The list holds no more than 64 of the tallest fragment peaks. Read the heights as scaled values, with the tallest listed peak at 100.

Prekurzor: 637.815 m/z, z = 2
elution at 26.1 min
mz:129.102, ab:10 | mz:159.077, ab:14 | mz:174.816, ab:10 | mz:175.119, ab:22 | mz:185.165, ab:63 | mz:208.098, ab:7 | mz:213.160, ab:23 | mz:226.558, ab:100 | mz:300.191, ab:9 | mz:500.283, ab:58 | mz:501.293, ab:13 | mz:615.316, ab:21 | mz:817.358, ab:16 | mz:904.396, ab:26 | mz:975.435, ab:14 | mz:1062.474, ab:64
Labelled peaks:
m/z 175.119: y1+ +R
m/z 500.283: y4+ +PVE
m/z 615.316: y5+ +D
m/z 817.358: y7+ +SD
m/z 904.396: y8+ +S
m/z 975.435: y9+ +A
m/z 1062.474: y10+ +S
m/z 213.160: b2+ +VL
m/z 300.191: b3+ +S
m/z 185.165: a2+
m/z 159.077: SA internal
Proposed peptides: {"VLSASSDDPVER": 0.99}
Modified residues: none; Formula: C52H87N15O22; Monoisotopic mass: 1273.6150 Da; Bond coverage: 7 of 11; Precursor neutral mass: 1273.615 Da; Order not shown by the fragments: V1-L2, S6-D7, P9-E11

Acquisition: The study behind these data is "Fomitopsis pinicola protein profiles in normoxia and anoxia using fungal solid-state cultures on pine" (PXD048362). Species sampled: Fomitopsis pinicola. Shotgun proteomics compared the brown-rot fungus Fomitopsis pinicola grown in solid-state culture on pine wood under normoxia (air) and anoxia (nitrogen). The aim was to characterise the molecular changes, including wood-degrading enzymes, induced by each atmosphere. The proteins were cleaved with trypsin. MS used: Orbitrap Exploris 480.